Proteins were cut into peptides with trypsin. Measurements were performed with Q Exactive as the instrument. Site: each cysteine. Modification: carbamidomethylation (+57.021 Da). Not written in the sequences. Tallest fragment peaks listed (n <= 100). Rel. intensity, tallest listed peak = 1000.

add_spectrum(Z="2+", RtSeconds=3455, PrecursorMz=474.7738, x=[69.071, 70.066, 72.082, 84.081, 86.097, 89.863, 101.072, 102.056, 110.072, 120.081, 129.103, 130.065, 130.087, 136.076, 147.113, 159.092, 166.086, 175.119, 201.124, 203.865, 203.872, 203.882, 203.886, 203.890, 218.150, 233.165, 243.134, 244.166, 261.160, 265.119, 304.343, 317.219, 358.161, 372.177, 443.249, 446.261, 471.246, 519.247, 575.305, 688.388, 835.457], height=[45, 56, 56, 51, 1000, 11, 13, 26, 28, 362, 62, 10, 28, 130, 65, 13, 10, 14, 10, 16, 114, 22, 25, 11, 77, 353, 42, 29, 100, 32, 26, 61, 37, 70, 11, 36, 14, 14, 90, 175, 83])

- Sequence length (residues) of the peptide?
  It has 8 residues.

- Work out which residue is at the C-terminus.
  K, that is, lysine.

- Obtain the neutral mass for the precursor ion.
  It comes to 947.533 Da, via (m/z − 1.00728) × 2.

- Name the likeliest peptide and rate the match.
  IFIEEVAK
Match probability: 0.99

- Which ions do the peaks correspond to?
  Imm-V at 72.082 | Imm-K-NH3 at 84.081 | Imm-L/I at 86.097 | Imm-E at 102.056 | Imm-F at 120.081 | y1-H2O at 129.103 | y1-NH3 at 130.087 | y1 at 147.113 | y2-NH3 at 201.124 | y2 at 218.150 | a2 at 233.165 | internal-IE at 243.134 | b2 at 261.160 | y3 at 317.219 | internal-EEV at 358.161 | internal-IEE at 372.177 | y4 at 446.261 | internal-IEEV at 471.246 | internal-FIEE at 519.247 | y5 at 575.305 | y6 at 688.388 | y7 at 835.457

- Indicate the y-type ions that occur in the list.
  y1, y2, y3, y4, y5, y6 and y7.

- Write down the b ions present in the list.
  b2.

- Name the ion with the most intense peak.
  Assignment for m/z 86.097: Imm-L/I, i.e. the immonium ion of leucine or isoleucine.